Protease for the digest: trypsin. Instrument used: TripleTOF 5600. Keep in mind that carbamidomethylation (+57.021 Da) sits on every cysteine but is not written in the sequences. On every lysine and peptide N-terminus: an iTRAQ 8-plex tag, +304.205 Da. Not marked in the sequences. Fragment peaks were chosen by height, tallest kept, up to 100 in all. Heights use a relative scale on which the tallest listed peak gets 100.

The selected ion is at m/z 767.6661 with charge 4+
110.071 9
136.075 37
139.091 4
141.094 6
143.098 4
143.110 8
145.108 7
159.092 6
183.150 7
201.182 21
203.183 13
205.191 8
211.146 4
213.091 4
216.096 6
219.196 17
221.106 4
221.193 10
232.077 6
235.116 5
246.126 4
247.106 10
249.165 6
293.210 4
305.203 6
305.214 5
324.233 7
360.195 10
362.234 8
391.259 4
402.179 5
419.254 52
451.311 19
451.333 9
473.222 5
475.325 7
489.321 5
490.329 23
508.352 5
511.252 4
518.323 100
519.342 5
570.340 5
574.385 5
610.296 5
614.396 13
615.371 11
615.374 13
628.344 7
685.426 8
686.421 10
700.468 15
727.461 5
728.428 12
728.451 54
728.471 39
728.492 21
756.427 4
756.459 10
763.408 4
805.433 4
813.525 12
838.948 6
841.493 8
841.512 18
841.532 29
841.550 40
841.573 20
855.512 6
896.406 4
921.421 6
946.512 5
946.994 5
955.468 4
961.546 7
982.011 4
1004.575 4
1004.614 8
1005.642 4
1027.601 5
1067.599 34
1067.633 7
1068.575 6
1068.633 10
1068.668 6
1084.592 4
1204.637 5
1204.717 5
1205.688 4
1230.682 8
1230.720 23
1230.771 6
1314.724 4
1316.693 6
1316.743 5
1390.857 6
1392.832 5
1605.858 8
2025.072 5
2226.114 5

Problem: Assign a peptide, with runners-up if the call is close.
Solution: NVPILYTASQACLQHPDVAAYK (very high)

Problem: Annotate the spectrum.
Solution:
  110.07 imm(H)
  136.08 imm(Y)
  183.15 int(PI-CO)
  211.15 int(PI)
  232.08 int(AC)
  305.21 intact tag
  391.26 a1
  402.18 int(CLQ)
  419.25 b1
  451.31 y1
  490.33 a2
  518.32 b2
  615.37 b3
  685.43 y3
  700.47 a4
  728.45 b4
  756.46 y4
  763.41 prec-NH3⁴⁺
  838.95 y12²⁺
  841.55 b5
  855.51 y5
  982.01 y15²⁺
  1004.61 b6
  1067.60 y7
  1314.72 y9-H2O
  1316.69 y21-NH3²⁺
  1605.86 y11